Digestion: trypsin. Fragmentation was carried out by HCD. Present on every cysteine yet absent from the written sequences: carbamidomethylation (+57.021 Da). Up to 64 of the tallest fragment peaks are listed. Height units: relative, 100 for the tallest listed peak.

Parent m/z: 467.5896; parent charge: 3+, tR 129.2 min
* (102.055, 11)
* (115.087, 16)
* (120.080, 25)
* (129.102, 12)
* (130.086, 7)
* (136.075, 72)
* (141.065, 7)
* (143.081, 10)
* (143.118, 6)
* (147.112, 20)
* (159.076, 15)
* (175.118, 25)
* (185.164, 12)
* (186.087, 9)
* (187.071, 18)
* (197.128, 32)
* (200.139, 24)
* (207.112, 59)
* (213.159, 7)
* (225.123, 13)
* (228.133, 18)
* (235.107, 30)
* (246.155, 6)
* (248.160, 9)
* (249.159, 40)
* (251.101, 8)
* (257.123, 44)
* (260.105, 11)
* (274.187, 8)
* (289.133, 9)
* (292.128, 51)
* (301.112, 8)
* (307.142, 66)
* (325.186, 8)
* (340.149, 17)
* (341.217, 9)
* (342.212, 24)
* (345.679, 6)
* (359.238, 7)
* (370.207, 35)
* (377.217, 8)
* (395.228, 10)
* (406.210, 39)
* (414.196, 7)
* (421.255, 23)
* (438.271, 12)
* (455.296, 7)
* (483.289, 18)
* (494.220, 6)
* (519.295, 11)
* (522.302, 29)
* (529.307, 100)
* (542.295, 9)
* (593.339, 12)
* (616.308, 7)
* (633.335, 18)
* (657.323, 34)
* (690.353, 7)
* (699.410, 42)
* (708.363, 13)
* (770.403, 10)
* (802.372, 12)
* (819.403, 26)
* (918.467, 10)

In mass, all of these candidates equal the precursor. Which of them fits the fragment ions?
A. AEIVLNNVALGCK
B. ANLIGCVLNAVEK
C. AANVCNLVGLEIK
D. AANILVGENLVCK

The answer is D.

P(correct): 99%
Annotated peaks:
102.055 imm E
115.087 a2
129.102 y1-H2O
130.086 y1-NH3
143.081 b2
147.112 y1
257.123 b3
289.133 y2-H2O
301.112 internal GEN
307.142 y2
341.217 internal NIL
342.212 a4
370.207 b4
406.210 y3
414.196 internal GENL
455.296 a5
483.289 b5
519.295 y4
616.308 y5-NH3
633.335 y5
802.372 y7-NH3
819.403 y7
918.467 y8